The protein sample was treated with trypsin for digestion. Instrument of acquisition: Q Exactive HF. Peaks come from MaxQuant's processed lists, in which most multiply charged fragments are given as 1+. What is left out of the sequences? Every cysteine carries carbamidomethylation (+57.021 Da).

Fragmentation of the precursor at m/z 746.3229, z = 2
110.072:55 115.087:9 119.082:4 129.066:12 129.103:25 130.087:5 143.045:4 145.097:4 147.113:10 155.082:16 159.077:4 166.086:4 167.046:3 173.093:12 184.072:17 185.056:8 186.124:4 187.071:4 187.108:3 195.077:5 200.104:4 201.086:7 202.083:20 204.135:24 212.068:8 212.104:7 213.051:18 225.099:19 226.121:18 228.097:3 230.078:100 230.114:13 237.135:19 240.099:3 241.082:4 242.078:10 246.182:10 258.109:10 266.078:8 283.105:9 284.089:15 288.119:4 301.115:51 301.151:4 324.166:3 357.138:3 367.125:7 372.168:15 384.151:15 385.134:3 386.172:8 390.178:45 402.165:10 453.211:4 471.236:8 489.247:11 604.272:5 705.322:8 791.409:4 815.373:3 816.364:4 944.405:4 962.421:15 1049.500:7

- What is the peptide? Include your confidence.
  NDATQEQTDVHSF
Confidence: confident

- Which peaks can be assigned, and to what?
  imm(H) 110.072, internal-AT-CO 145.097, internal-AT-H2O 155.082, internal-DA-CO 159.077, y1 166.086, internal-AT 173.093, internal-DA 187.071, a2 202.083, b2-H2O 212.068, internal-TQ-H2O 212.104, b2-NH3 213.051, internal-HS 225.099, b2 230.078, internal-TQ 230.114, internal-VH 237.135, internal-QE-H2O 240.099, internal-QE 258.109, b3-H2O 283.105, b3-NH3 284.089, internal-DAT 288.119, b3 301.115, internal-ATQ 301.151, internal-VHS 324.166, y3-H2O 372.168, b4-H2O 384.151, b4-NH3 385.134, y3 390.178, b4 402.165, internal-TDVH 453.211, y4-H2O 471.236, y4 489.247, y5 604.272, y6 705.322, y7-H2O 815.373, y8-H2O 944.405, y8 962.421

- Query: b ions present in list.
  b2, b3 and b4.

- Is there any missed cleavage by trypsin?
  No site was missed.

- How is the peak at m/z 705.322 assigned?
  Assignment for m/z 705.322: y6, i.e. the last 6 residues (TDVHSF), charge 1+.